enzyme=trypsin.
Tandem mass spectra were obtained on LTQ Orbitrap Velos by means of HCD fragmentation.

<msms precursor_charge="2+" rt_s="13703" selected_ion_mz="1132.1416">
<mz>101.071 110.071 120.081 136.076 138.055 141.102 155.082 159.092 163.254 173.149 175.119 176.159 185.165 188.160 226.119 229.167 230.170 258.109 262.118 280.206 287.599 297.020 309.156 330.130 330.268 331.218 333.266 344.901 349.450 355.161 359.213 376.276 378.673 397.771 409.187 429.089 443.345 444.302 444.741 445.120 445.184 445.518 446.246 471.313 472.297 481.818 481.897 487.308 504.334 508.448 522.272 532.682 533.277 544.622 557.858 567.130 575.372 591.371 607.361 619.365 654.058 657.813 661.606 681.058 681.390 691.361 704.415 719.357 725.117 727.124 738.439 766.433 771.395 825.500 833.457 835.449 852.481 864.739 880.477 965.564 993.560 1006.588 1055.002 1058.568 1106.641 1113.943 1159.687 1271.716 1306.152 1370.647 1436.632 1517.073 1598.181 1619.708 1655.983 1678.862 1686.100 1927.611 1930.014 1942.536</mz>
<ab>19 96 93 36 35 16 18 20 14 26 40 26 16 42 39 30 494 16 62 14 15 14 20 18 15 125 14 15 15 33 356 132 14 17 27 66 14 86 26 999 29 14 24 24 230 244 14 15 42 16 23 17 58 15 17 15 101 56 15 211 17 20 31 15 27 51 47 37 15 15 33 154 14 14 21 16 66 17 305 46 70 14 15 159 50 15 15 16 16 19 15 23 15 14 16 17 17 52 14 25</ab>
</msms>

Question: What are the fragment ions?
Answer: [(376.276, "y1 +K[+229.1629]"), (504.334, "y2 +Q"), (575.372, "y3 +A"), (704.415, "y4 +E"), (833.457, "y5 +E"), (1058.568, "y8 +PGA"), (359.213, "b1 +[+229.1629]-E"), (472.297, "b2 +I"), (619.365, "b3 +F"), (766.433, "b4 +F"), (880.477, "b5 +N"), (993.560, "b6 +I"), (1106.641, "b7 +L"), (487.308, "y2-NH3"), (331.218, "a1"), (444.302, "a2"), (591.371, "a3"), (738.439, "a4"), (852.481, "a5"), (965.564, "a6"), (226.119, "int. PGA"), (258.109, "int. GAE"), (330.130, "int. AEE"), (355.161, "int. PGAE"), (409.187, "int. FFN"), (522.272, "int. IFFN"), (101.071, "immonium Q"), (120.081, "immonium F"), (230.170, "cleaved tag")]

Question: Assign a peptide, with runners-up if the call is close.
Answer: {"[+229.1629]-EIFFNILVPGAEEAQK[+229.1629]": "99%"}